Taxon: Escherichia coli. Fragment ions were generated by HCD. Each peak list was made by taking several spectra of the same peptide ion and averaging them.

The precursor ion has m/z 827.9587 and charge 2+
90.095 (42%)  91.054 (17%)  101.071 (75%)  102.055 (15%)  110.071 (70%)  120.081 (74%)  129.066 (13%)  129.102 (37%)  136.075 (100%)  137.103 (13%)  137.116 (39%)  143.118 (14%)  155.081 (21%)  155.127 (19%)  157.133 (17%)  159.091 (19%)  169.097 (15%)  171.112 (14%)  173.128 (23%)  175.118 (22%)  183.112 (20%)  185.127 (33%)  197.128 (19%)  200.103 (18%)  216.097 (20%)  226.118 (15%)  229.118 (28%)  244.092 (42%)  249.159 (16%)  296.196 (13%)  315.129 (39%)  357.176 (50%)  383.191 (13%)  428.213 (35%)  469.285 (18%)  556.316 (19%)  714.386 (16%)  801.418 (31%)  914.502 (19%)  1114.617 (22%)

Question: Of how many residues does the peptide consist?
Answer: Residue count: 16.

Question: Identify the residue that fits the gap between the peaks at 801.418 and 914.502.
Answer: Subtraction gives 113.084, which matches the residue mass of leucine or isoleucine (L/I) (113.084).

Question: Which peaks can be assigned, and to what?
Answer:
155.127 → y1 +K[Label:13C(6)15N(2)]
469.285 → y4 +SQV
556.316 → y5 +S
714.386 → y7 +SA
801.418 → y8 +S
914.502 → y9 +L
1114.617 → y11 +SL
229.118 → b2 +LD
357.176 → b3 +Q
428.213 → b4 +A
137.116 → y1-H2O
315.129 → int DQA
101.071 → imm. Q

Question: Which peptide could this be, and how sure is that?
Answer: LDQAISLLSSASSQVK[Label:13C(6)15N(2)], 99%

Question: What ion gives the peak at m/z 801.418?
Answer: That peak, m/z 801.418, is y8: the last 8 residues (SSASSQVK), charge 1+.

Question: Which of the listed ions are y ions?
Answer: y1, y4, y5, y7, y8, y9 and y11.

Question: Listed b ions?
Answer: b2, b3 and b4.

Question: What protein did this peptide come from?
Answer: Beta-barrel assembly-enhancing protease (bepA, P66948), residues 443 to 458.